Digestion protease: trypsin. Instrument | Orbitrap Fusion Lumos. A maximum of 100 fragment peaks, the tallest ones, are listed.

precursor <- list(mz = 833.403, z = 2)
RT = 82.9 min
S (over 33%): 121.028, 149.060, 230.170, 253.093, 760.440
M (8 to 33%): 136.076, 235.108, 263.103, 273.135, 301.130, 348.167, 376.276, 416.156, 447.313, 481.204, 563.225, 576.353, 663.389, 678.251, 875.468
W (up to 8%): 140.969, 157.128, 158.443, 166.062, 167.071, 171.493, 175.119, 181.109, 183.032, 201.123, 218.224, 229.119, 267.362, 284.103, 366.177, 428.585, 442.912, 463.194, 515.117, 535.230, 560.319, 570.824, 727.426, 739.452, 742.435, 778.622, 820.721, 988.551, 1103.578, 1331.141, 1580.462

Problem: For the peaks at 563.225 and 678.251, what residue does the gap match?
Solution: A difference of 115.026 is observed; it matches aspartate (D), residue mass 115.027.

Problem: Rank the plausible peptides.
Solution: {"DFYHDLDPSEAK[+229.1629]": 0.99}

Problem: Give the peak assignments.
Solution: 136.08 [imm(Y)]; 201.12 [internal DL-28]; 229.12 [internal DL]; 230.17 [intact tag]; 235.11 [a2]; 253.09 [internal HD]; 263.10 [b2]; 273.14 [internal YH-28]; 301.13 [internal YH]; 366.18 [internal HDL]; 376.28 [y1]; 416.16 [internal YHD]; 447.31 [y2]; 481.20 [internal HDLD]; 535.23 [a4]; 563.23 [b4]; 576.35 [y3]; 663.39 [y4]; 678.25 [b5]; 742.44 [y5-18]; 760.44 [y5]; 875.47 [y6]; 988.55 [y7]; 1103.58 [y8]

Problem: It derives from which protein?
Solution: Heat shock 70 kDa protein 12A (Hspa12a, Q8K0U4), residues 120 to 131.

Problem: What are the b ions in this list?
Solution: b2, b4 and b5.